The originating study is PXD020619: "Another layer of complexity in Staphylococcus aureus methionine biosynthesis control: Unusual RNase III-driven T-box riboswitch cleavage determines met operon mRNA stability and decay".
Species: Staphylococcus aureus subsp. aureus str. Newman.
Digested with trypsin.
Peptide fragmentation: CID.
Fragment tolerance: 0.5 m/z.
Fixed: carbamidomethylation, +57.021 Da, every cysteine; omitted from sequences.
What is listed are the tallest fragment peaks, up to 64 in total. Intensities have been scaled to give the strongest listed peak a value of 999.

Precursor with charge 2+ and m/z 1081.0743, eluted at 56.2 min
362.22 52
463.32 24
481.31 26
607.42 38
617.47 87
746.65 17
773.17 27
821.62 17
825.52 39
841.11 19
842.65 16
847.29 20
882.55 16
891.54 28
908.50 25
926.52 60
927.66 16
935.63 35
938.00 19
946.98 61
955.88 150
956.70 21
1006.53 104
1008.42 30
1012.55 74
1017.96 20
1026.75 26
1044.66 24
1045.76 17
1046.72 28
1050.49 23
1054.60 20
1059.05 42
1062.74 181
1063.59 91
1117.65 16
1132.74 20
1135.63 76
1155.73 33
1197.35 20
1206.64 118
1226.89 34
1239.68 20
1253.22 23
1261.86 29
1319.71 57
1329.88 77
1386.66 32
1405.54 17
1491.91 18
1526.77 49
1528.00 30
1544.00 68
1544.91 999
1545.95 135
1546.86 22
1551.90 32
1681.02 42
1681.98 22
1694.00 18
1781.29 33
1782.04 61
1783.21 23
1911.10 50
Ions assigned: 362.22 b3-H2O | 463.32 b4-H2O | 481.31 b4 | 607.42 y5 | 617.47 b5 | 773.17 y14^2 | 821.62 y7 | 825.52 b7-NH3 | 842.65 b7 | 891.54 y16^2 | 935.63 y8 | 955.88 y17^2 or b8 | 1006.53 y9 | 1012.55 y18^2 | 1026.75 b9 | 1117.65 y10-H2O | 1135.63 y10 | 1155.73 b10 | 1206.64 y11 | 1226.89 b11 | 1319.71 y12 | 1544.91 y14 | 1545.95 y14 iso1 | 1681.02 y15 | 1681.98 y15 iso1 | 1782.04 y16 | 1783.21 y16 iso1 | 1911.10 y17
Interpretation: HIETK[+8.0142]PQLAEANTLTYGTR[+10.0083] (prob. 0.99)
Formula: C81[13C]12H151N21[15N]6O31
Precursor mass error: +2.1 ppm
From protein: 6-phosphogluconate dehydrogenase, decarboxylating (NWMN_2201, A0A0H3KID5)
Species: Staphylococcus aureus
Observed mass: 2160.134 Da
Stretches of unproven order: P6-Q7, T13-L14, T15-R19